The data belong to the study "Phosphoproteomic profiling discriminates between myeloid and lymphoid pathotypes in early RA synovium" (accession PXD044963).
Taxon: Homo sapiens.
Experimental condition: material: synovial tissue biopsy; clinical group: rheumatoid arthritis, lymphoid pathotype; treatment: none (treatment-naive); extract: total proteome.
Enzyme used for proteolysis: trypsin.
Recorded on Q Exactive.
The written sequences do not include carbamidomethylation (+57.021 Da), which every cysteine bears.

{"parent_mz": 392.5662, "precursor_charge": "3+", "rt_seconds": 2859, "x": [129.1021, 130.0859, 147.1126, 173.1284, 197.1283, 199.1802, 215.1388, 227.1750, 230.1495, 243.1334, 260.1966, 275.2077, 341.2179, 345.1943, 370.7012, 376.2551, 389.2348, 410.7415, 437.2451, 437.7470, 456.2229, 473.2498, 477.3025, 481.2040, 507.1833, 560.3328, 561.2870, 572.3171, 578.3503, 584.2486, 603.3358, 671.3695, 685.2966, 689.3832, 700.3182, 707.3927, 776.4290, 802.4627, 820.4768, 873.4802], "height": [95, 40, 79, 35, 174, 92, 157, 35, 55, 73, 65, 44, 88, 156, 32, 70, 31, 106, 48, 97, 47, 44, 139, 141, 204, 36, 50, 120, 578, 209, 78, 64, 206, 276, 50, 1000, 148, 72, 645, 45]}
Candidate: EIILETTTKK (prob. 99%)
Monoisotopic mass: 1174.6809 Da
Error: -3.5 ppm
Explained intensity: 65%
Backbone bonds with an ion: 8 of 9
Residues whose order the peaks leave open: E1-I2
Fragment ions:
  147.11 y1 +K
  275.21 y2 +K
  376.26 y3 +T
  477.30 y4 +T
  578.35 y5 +T
  707.39 y6 +E
  820.48 y7 +L
  410.74 y7^2
  243.13 b2 +EI
  129.10 y1-18
  130.09 y1-17
  230.15 y4-18^2
  689.38 y6-18
  345.19 y6-18^2
  802.46 y7-18
  215.14 a2
  199.18 int(II-28)
  227.18 int(II)